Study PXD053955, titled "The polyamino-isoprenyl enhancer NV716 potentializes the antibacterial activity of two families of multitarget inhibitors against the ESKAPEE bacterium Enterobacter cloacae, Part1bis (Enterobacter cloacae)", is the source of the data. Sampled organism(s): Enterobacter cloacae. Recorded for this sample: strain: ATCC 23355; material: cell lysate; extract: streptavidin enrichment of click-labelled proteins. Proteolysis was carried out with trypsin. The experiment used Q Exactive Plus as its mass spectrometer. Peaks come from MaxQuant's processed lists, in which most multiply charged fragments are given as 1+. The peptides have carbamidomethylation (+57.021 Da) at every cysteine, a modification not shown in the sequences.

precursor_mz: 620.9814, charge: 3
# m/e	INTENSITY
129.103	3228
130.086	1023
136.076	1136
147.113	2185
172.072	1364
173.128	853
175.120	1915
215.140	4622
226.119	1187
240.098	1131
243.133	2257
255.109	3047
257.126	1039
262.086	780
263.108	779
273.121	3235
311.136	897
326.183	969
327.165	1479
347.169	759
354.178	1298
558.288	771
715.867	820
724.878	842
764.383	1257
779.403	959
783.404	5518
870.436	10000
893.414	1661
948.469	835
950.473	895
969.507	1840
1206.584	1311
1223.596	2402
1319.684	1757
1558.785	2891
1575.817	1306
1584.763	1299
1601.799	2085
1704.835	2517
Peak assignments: none made
Top candidate: unknown